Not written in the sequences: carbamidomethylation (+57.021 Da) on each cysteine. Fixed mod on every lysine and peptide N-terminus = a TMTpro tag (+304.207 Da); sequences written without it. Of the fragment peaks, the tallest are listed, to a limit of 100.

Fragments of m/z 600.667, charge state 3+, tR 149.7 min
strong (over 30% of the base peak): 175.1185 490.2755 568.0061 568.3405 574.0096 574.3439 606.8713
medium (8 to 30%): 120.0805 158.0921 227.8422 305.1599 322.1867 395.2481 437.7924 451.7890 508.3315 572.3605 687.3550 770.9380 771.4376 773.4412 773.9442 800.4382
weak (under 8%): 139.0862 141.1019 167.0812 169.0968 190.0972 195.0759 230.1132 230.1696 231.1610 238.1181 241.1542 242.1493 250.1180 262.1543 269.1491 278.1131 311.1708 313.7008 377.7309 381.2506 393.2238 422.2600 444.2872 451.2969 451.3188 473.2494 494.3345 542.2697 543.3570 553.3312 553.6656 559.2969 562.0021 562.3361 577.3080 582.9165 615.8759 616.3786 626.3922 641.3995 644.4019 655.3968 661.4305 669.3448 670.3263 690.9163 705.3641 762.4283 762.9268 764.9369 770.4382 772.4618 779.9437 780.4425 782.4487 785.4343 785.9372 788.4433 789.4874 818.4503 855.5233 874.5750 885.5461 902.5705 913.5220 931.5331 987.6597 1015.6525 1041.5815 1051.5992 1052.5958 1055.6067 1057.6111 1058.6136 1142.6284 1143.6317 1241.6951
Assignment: RVTQILQS[+79.9663]PAFR [99%]
Mods: phosphorylation on S8 | Formula: C71[13C]7H132N21[15N]2O23P | Calculated mass: 1798.9780 Da | Backbone bonds with an ion: 10 of 11 | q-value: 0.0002 | Protein match: Gamma-adducin (ADD3, Q9UEY8) | Measured neutral mass: 1798.979 Da | Residues the ladder does not order: V2-T3
Labelled peaks:
  568.3405 p-H3PO4+++ isotope
  568.0061 p-H3PO4+++
  490.2755 y4+
  175.1185 y1+
  606.8713 b8-H3PO4++
  120.0805 immonium F
  508.3315 b6++
  687.3550 y6-H3PO4+
  158.0921 y1-NH3+
  800.4382 y7-H3PO4+
  322.1867 y2+
  395.2481 b4++
  305.1599 y2-NH3+
  451.7890 b5++
  572.3605 b7++
  559.2969 y5-H3PO4+
  690.9163 b10-H3PO4++
  473.2494 y4-NH3+
  543.3570 b2-NH3+
  169.0968 internal PA
  772.4618 b4-NH3+
  655.3968 b9-H3PO4++
  644.4019 b3-NH3+
  874.5750 a5+
  902.5705 b5+
  141.1019 internal PA-CO
  1015.6525 b6+
  913.5220 y8-H3PO4+
  789.4874 b4+
  987.6597 a6+
  885.5461 b5-NH3+
  230.1132 internal TQ
  1241.6951 y11-H3PO4+
  242.1493 internal QI
  1041.5815 y9-H3PO4+
  393.2238 y3+
  231.1610 b1++
  1142.6284 y10-H3PO4+
  661.4305 b3+

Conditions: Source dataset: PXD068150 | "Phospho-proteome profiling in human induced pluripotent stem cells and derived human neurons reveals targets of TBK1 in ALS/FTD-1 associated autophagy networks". Taxonomy: Homo sapiens. Recorded for this sample: method: TMTpro 18-plex, Orbitrap HCD MS2. The peptides come from proteins digested with trypsin. Tandem mass spectra were obtained by HCD.